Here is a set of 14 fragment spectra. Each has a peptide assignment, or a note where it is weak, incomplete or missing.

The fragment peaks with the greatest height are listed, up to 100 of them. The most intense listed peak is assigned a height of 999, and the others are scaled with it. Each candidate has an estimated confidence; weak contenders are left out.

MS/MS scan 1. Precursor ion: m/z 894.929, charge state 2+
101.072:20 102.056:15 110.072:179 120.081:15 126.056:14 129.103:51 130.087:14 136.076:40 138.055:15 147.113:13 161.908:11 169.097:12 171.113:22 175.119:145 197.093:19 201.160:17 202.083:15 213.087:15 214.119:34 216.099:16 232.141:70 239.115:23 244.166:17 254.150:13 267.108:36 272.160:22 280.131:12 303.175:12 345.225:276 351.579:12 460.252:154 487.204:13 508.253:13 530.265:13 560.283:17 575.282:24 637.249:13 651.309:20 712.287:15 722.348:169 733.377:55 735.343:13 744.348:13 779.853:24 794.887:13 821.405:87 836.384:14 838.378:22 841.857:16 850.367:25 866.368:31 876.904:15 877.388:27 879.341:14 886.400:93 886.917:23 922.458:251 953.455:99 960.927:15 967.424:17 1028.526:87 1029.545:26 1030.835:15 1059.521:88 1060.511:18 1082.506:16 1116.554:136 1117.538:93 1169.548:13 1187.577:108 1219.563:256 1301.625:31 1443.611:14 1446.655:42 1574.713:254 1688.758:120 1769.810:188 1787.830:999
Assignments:
y1: 175.119
y2: 232.141
y3: 345.225
y4: 460.252
y5: 575.282
y6: 722.348
y8: 922.458
y9: 1059.521
y9²⁺: 530.265
y10: 1116.554
y11: 1187.577
y12: 1301.625
y12²⁺: 651.309
y14²⁺: 744.348
y15: 1574.713
y16: 1688.758
b2: 214.119
b9: 866.368
b10: 967.424
b14: 1443.611
y14-H2O²⁺: 735.343
b2-NH3: 197.093
b8-NH3: 712.287
a9: 838.378
parent: 1787.830
internal IG: 171.113
internal NS: 202.083
internal HT: 239.115
immonium E: 102.056
immonium H: 110.072
immonium F: 120.081
Plausible peptides:
  VNSGENAGHTVFDDIGR picked at isotope +1 (good)
Modifications: none
Calculated mass: 1786.8234 Da
Cleavages seen: 15 of 16
Stretches of unproven order: G4-E5

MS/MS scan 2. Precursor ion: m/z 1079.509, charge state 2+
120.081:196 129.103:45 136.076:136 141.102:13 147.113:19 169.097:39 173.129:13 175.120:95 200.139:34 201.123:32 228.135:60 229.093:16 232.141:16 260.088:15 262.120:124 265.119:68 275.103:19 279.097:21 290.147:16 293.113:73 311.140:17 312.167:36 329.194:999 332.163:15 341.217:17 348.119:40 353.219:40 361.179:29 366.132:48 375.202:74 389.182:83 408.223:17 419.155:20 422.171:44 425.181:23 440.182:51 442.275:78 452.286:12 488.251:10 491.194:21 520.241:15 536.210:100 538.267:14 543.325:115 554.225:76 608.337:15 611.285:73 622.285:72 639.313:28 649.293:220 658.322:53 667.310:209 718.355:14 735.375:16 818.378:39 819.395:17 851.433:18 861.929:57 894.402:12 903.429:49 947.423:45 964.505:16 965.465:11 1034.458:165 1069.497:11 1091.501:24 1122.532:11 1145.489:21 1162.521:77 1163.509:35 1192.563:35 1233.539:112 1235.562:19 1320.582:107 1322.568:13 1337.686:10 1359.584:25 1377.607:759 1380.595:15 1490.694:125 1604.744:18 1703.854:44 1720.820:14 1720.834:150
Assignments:
y1: 175.120
y2: 232.141
y3: 329.194
y4: 442.275
y5: 543.325
y7: 818.378
y8: 947.423
y9: 1034.458
y10: 1162.521
y11: 1233.539
y12: 1320.582
y13: 1377.607
y14: 1490.694
b2: 293.113
b3: 440.182
b4: 554.225
b5: 667.310
y3-NH3: 312.167
y10-NH3: 1145.489
y13-H2O: 1359.584
b2-H2O: 275.103
b3-H2O: 422.171
b4-H2O: 536.210
b5-H2O: 649.293
b7-H2O: 819.395
b11-H2O: 1192.563
a2: 265.119
a5: 639.313
internal NL-CO: 200.139
internal NL: 228.135
internal FN: 262.120
internal YF: 311.140
internal NLI: 341.217
internal FNL: 375.202
internal YFN: 425.181
internal YFNL: 538.267
immonium F: 120.081
immonium Y: 136.076
Plausible peptides:
  EYFNLIGSAQSEC(+57.02)DTIPGR picked at isotope +1 (good)
Modifications: carbamidomethylation on C13
Calculated mass: 2155.9844 Da
Cleavages seen: 16 of 18
Stretches of unproven order: E1-Y2, C13-D14

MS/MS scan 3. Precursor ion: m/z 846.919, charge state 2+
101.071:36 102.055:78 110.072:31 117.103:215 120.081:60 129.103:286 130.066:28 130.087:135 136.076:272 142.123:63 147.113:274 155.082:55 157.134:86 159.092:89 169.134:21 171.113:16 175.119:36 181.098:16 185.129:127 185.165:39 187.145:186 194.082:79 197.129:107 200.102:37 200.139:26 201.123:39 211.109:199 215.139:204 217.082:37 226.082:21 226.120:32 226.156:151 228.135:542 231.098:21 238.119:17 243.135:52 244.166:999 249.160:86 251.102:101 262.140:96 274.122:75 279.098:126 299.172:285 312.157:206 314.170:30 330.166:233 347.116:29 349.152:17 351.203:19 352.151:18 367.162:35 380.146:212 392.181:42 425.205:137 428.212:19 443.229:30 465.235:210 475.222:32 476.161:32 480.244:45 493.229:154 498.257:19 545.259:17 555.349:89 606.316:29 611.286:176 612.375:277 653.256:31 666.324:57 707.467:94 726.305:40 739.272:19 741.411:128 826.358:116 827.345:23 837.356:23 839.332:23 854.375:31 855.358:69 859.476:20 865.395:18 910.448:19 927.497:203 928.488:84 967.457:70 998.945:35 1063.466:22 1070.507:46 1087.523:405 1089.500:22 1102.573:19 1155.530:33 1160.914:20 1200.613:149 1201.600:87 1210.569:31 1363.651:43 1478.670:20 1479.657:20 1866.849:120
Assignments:
y1: 147.113
y2: 244.166
y5: 555.349
y6: 612.375
y7: 741.411
y8: 927.497
y9: 1087.523
y10: 1200.613
y11: 1363.651
b2: 215.139
b3: 330.166
b4: 493.229
b5: 606.316
y1-H2O: 129.103
y1-NH3: 130.087
y2-H2O: 226.156
y9-NH3: 1070.507
b2-H2O: 197.129
b3-H2O: 312.157
b4-H2O: 475.222
b8-H2O: 1063.466
a2: 187.145
a4: 465.235
internal GP: 155.082
internal TD: 217.082
internal DY-CO: 251.102
internal LC(+57.02): 274.122
internal DY: 279.098
internal C(+57.02)W: 347.116
internal TDY: 380.146
internal DYL: 392.181
internal C(+57.02)WE: 476.161
immonium E: 102.055
immonium Y: 136.076
immonium W: 159.092
Plausible peptides:
  ITDYLC(+57.02)WEGPTIPK (firm)
Modifications: carbamidomethylation on C6
Calculated mass: 1691.8229 Da
Cleavages seen: 10 of 13
Stretches of unproven order: I1-T2, P10-I12

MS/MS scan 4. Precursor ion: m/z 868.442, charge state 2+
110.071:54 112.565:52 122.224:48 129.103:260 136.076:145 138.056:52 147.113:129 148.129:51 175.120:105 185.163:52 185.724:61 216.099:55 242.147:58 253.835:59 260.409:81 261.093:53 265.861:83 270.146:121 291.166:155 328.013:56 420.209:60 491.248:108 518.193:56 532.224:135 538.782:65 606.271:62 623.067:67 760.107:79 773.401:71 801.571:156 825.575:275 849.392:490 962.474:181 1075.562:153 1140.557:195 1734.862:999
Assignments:
y1: 147.113
y3: 291.166
y4: 420.209
y5: 491.248
y6: 606.271
y9: 849.392
y10: 962.474
y11: 1075.562
b5: 532.224
b7: 773.401
y1-H2O: 129.103
b3-H2O: 270.146
parent: 1734.862
Plausible peptides:
  STVEDKLLGSVDAESGK picked at isotope +1 (firm)
Modifications: none
Calculated mass: 1733.8683 Da
Cleavages seen: 9 of 16
Stretches of unproven order: S1-D5, G9-V11, S15-G16

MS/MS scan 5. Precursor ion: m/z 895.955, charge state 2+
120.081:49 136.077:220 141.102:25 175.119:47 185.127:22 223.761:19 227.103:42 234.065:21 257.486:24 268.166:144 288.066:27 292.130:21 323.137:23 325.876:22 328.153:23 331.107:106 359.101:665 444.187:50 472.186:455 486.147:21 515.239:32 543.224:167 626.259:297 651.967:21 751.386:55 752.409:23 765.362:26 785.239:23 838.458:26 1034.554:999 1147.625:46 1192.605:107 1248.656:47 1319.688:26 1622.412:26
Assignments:
y10: 1034.554
y11: 1147.625
b3: 288.066
b4: 359.101
b5: 472.186
b6: 543.224
b7-H2O: 626.259
a4: 331.107
internal AL: 185.127
immonium F: 120.081
Plausible peptides:
  C(+39.99)SGALATIPSVGFTEAVK (tentative)

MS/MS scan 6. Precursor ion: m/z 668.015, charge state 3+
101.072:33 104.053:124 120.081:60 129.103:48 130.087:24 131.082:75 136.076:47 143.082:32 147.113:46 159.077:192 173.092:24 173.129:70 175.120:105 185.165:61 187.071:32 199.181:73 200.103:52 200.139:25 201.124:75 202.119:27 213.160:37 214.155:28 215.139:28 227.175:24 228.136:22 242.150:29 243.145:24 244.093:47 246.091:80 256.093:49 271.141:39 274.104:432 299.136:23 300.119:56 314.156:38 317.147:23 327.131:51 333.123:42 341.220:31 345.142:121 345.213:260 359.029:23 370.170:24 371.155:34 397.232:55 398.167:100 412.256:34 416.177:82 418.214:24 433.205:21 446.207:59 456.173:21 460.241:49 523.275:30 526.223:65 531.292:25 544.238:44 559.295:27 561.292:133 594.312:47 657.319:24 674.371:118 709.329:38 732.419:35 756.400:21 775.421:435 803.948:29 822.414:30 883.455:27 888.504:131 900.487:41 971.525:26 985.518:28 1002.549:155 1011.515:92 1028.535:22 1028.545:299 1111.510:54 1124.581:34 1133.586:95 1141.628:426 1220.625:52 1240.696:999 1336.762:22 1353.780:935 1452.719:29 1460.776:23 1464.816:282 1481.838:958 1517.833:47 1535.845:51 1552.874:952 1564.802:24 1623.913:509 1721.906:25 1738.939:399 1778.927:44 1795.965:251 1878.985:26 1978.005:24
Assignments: nothing assigned
Plausible peptides: not identified

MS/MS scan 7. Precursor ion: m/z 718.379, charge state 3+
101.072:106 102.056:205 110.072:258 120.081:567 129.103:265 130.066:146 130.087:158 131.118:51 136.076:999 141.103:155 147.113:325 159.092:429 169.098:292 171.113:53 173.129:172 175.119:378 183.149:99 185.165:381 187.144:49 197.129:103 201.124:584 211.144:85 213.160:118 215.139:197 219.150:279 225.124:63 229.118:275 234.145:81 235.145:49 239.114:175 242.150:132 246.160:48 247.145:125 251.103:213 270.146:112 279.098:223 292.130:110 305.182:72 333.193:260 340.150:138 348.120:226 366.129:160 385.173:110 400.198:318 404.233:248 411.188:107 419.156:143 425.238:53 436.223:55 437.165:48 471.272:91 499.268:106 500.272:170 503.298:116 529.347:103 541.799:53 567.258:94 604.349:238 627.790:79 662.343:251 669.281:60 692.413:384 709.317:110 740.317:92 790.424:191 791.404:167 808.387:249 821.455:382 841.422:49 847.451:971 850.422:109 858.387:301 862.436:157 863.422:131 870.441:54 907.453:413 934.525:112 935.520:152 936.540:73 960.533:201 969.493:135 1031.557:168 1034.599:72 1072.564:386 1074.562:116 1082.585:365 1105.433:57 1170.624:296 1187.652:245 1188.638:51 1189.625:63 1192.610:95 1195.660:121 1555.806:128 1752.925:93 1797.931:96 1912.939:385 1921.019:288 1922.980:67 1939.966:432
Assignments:
y1: 147.113
y2: 234.145
y3: 305.182
y4: 436.223
y5: 567.258
y7: 858.387
y16: 1939.966
b2: 213.160
b8: 969.493
b9: 1082.585
b9²⁺: 541.799
b10: 1195.660
y1-H2O: 129.103
y1-NH3: 130.087
a2: 185.165
immonium Q: 101.072
immonium E: 102.056
immonium Y: 136.076
Plausible peptides:
  VLNEERVELIVYQMMASK picked at isotope +1 (good)
Modifications: none
Calculated mass: 2151.1068 Da
Cleavages seen: 10 of 17
Stretches of unproven order: V1-L2, N3-E8, Y12-Q13

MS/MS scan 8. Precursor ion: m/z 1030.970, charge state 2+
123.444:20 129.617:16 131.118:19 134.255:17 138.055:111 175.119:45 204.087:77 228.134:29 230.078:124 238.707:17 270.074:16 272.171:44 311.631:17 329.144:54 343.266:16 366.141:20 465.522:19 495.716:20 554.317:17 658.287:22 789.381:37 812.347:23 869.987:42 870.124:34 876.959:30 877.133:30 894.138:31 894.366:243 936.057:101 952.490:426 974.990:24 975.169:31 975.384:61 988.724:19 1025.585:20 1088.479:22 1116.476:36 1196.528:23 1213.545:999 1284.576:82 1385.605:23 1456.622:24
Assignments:
y1: 175.119
y2: 272.171
y8: 789.381
y11: 1116.476
y12: 1213.545
y13: 1284.576
y14: 1385.605
b2: 230.078
b3: 329.144
y12-NH3: 1196.528
b6-NH3: 658.287
internal VQ: 228.134
Plausible peptides:
  DNVQFATAPPDDSSNAASPR picked at isotope +1 (good)
Modifications: none
Calculated mass: 2058.9243 Da
Cleavages seen: 9 of 19
Stretches of unproven order: D1-N2, Q4-A6, P10-D12, S13-S18

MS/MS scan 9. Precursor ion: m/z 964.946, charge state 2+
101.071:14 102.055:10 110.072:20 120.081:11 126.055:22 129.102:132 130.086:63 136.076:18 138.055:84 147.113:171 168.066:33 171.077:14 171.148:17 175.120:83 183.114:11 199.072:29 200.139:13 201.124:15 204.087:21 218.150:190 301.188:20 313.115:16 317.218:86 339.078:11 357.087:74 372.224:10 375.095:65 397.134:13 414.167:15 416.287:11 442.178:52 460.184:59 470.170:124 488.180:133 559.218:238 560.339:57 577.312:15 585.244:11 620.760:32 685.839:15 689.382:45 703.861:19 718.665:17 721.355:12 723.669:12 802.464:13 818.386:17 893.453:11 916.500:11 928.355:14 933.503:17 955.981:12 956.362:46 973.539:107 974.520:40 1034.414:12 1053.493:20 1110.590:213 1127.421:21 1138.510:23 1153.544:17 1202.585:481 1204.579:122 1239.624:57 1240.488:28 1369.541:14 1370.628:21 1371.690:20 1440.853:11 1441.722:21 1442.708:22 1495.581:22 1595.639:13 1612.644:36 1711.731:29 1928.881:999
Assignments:
y1: 147.113
y2: 218.150
y3: 317.218
y4: 416.287
y6: 560.339
y7: 689.382
y8: 802.464
y9: 916.500
y10: 973.539
y11: 1110.590
y12: 1239.624
y13²⁺: 685.839
y14: 1441.722
y14²⁺: 721.355
y18²⁺: 893.453
b4: 375.095
b5: 488.180
b6: 559.218
b9: 956.362
b11: 1127.421
b12: 1240.488
b12²⁺: 620.760
b13: 1369.541
b16: 1612.644
b17: 1711.731
y1-H2O: 129.102
y1-NH3: 130.086
y2-H2O: 200.139
y2-NH3: 201.124
b4-H2O: 357.087
b5-H2O: 470.170
b15-H2O: 1495.581
b16-NH3: 1595.639
a5: 460.184
parent: 1928.881
immonium E: 102.055
immonium H: 110.072
Plausible peptides:
  C(+39.99)GSSIAMEHGNIEGSVVAK (good)
Modifications: cyclised carbamidomethylation on C1
Calculated mass: 1927.8768 Da
Cleavages seen: 15 of 18
Stretches of unproven order: G2-S4, G14-S15

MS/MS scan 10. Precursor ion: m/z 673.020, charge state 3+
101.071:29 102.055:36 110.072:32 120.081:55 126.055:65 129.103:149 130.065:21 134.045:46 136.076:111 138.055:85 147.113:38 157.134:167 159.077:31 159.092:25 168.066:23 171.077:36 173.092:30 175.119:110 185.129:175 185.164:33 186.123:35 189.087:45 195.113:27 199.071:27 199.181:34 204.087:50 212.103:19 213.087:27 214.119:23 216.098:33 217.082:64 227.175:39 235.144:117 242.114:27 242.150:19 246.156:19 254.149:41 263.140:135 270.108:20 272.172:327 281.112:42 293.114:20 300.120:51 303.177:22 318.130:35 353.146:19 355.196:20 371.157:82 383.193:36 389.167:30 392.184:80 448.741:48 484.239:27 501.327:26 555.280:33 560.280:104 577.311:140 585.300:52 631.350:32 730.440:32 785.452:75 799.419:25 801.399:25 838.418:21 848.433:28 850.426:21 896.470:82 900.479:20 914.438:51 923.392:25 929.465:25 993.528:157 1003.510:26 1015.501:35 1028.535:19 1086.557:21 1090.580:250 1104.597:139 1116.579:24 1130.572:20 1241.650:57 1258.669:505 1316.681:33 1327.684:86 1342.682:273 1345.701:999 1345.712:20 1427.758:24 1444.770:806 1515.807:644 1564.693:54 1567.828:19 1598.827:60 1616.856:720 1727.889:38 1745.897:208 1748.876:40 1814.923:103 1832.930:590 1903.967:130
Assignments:
y1: 175.119
y2: 246.156
y3: 303.177
y13: 1258.669
y14: 1345.701
y15: 1444.770
y16: 1515.807
y17: 1616.856
y18: 1745.897
y19: 1832.930
y20: 1903.967
b2: 185.129
y13-NH3: 1241.650
y14-H2O: 1327.684
y18-H2O: 1727.889
y19-H2O: 1814.923
b3-H2O: 254.149
b4-H2O: 383.193
b5-H2O: 484.239
b6-H2O: 555.280
a2: 157.134
internal AS: 159.077
internal TA: 173.092
internal SE-CO: 189.087
internal SE-H2O: 199.071
internal SE: 217.082
internal AIG: 242.150
internal SET-H2O: 300.120
internal SET: 318.130
internal AVSP: 355.196
internal ASET: 389.167
immonium E: 102.055
Plausible peptides:
  LASETAVSPSASAMAIGR(+14.02)GAR (tentative)

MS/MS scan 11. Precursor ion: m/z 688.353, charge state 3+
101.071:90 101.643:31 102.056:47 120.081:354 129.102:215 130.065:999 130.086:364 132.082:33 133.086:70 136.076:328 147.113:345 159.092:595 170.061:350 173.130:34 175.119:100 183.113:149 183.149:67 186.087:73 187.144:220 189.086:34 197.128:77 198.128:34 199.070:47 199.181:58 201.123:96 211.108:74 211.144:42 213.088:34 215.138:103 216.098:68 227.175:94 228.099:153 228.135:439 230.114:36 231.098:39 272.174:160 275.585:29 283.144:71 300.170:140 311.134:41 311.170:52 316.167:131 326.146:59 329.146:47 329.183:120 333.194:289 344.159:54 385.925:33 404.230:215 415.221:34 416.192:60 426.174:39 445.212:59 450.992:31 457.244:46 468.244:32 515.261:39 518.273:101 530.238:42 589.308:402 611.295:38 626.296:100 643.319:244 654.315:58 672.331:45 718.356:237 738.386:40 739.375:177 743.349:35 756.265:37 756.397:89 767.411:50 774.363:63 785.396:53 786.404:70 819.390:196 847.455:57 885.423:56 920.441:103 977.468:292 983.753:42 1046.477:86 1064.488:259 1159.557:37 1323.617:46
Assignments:
y1: 175.119
y3: 333.194
y4: 404.230
y10: 920.441
y11: 977.468
y12: 1064.488
b2: 228.135
b3: 329.183
y3-NH3: 316.167
y12-H2O: 1046.477
b2-NH3: 211.108
b3-H2O: 311.170
a1: 101.071
internal ASG: 216.098
internal AGT: 230.114
Plausible peptides:
  QVTTISPVTASGASVGDSAGTR picked at isotope +1 (fair)

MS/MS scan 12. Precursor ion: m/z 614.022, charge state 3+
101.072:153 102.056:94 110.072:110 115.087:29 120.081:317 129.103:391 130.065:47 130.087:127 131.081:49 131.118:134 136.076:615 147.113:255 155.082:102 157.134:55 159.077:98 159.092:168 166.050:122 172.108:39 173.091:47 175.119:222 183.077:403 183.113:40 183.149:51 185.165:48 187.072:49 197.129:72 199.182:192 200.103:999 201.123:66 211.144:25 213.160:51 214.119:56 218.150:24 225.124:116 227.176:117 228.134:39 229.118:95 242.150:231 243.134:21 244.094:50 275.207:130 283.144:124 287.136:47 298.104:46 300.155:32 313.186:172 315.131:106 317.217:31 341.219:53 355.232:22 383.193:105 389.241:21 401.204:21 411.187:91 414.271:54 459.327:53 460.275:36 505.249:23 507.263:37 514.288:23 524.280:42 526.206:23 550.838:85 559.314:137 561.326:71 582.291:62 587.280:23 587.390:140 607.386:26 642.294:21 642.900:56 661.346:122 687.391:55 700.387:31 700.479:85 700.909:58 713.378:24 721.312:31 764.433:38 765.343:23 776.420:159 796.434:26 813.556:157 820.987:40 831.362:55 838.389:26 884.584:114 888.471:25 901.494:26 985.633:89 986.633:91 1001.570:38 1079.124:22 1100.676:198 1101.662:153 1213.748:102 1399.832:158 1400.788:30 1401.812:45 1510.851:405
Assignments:
y1: 147.113
y2: 275.207
y4: 459.327
y5: 587.390
y6: 700.479
y7: 813.556
y8: 884.584
y9: 985.633
y10: 1100.676
y10²⁺: 550.838
y11: 1213.748
y11²⁺: 607.386
y12²⁺: 642.900
y13: 1399.832
y14²⁺: 764.433
y15²⁺: 820.987
b2: 200.103
b3: 313.186
y1-H2O: 129.103
y1-NH3: 130.087
y14-NH3: 1510.851
b2-NH3: 183.077
b8-NH3: 838.389
a2: 172.108
internal N(+0.98)AI: 300.155
internal QN(+0.98)A: 315.131
internal LIQ: 355.232
internal AIDT: 401.204
immonium Q: 101.072
y9 M+1: 986.633
Plausible peptides:
  AQLQN(+0.98)AIDTALIQAIKK (good)
  AQLQ(+0.98)NAIDTALIQAIKK (speculative)
Modifications: deamidation on N5
Calculated mass: 1839.0466 Da
Cleavages seen: 14 of 16
Stretches of unproven order: A1-Q2, A14-I15

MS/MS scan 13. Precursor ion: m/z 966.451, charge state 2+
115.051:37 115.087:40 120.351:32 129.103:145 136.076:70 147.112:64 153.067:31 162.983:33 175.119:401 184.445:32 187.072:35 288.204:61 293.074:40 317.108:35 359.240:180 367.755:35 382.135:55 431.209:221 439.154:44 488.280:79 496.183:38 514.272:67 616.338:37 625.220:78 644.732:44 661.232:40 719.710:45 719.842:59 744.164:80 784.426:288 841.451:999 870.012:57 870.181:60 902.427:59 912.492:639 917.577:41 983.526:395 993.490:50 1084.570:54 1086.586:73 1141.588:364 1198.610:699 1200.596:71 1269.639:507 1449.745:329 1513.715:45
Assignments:
y1: 175.119
y2: 288.204
y3: 359.240
y4: 488.280
y5: 616.338
y7: 784.426
y8: 841.451
y9: 912.492
y10: 983.526
y11: 1084.570
y12: 1141.588
y13: 1198.610
y14: 1269.639
b2: 115.051
b4: 317.108
b8: 661.232
y16-NH3²⁺: 719.842
internal GE: 187.072
Plausible peptides:
  GGDSTGGEAGGTAAGPAQEAIR picked at isotope +2 (firm)
Modifications: none
Calculated mass: 1928.8824 Da
Cleavages seen: 15 of 21
Stretches of unproven order: D3-S4, T5-E8, P16-A17

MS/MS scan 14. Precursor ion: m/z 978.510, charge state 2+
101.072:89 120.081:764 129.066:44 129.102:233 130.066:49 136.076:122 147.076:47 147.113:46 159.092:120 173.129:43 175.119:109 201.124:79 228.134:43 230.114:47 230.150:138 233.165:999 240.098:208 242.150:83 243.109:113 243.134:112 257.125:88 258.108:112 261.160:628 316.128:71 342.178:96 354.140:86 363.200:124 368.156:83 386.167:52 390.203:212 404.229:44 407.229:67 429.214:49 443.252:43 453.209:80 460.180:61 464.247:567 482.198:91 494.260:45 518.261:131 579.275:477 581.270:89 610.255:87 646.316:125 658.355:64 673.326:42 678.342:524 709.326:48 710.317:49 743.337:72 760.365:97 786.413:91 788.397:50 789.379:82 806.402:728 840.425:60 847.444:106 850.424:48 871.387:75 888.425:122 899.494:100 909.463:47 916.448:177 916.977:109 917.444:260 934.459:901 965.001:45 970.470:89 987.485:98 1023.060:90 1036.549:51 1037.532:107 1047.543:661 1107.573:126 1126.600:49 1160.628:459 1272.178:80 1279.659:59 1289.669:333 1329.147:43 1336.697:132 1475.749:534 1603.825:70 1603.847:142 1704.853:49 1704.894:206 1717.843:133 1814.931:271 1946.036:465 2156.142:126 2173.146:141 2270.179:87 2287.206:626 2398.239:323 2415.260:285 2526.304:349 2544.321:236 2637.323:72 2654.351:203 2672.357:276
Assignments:
y1: 147.113
y4: 494.260
y7: 850.424
y10: 1107.573
y12: 1279.659
b2: 201.124
b4: 443.252
y1-H2O: 129.102
b10-H2O: 987.485
a2: 173.129
immonium F: 120.081
Plausible peptides:
  TVLEMTTAASVENIAFEK picked at isotope +2 (tentative)

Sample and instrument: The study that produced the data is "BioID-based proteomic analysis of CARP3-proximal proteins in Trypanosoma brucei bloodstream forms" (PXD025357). Source species: Trypanosoma brucei. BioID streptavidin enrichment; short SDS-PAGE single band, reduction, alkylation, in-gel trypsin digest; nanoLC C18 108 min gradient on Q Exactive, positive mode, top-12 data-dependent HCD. The peptides come from proteins digested with trypsin. MS/MS acquired on Q Exactive. Note that fragments of known charge are reported as if singly charged.